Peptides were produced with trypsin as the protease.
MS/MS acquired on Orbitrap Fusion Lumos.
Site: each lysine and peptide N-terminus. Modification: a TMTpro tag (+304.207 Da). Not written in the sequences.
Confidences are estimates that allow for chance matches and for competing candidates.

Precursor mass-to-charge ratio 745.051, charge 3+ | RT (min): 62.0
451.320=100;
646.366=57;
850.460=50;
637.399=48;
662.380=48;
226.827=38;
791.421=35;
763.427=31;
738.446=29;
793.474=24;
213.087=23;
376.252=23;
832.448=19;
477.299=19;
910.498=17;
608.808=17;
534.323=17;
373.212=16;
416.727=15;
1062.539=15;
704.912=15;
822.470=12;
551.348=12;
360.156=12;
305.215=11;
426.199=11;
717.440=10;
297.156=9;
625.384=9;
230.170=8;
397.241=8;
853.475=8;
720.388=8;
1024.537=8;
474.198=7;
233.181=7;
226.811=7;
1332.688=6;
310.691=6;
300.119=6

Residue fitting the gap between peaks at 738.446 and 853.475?
Taking the difference yields 115.029, in agreement with aspartate (D), residue mass 115.027.

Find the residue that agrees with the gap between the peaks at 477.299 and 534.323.
The difference is 57.024, which corresponds to glycine (G), residue mass 57.021.

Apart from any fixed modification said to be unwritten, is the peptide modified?
No, nothing to report.

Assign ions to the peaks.
213.087 is PD internal; 300.119 is SPD internal; 305.215 is tag ion; 310.691 is y2-NH3 2+; 360.156 is PDF internal; 376.252 is b1; 451.320 is y1; 474.198 is PDFN internal; 477.299 is b2; 534.323 is b3; 637.399 is y2; 662.380 is b4; 738.446 is y3; 763.427 is b5; 822.470 is a6; 832.448 is b6-H2O; 850.460 is b6; 853.475 is y4; 910.498 is y5; 1024.537 is y6; 1062.539 is b8

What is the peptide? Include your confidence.
* ATGQTSPDFNGDTWK: 99%
Probable co-eluting peptide: TADQAPAQELIPASSK (3+, m/z 745.75): 625.384 is y3; 720.388 is b4; 791.421 is b5; 793.474 is y5